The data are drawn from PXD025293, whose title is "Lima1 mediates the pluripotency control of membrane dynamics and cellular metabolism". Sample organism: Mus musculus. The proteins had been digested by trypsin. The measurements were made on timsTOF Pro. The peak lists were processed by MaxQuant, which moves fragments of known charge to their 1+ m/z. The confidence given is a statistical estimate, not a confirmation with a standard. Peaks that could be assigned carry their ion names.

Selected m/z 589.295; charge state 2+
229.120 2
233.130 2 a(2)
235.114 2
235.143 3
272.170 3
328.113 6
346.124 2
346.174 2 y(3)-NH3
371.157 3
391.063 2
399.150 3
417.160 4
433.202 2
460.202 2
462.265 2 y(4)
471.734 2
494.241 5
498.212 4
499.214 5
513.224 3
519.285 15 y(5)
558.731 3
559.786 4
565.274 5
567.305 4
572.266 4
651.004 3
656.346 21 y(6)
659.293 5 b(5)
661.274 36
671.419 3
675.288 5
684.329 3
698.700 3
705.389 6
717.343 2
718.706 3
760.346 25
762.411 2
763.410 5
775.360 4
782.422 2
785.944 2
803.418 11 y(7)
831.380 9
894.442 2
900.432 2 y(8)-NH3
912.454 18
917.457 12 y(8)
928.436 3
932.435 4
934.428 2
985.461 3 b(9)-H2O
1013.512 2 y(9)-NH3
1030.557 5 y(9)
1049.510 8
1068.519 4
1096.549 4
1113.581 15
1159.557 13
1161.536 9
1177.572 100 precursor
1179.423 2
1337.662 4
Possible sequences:
* M[+15.9949]LNFHGVSTR, probability 0.99
Modifications: oxidation on M1
Elemental formula: C50H80N16O15S
Matched intensity: 40%
Bond coverage: 6 of 9
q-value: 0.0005
Peptide ends: one end was not made by the enzyme
Stretches of unproven order: V7-R10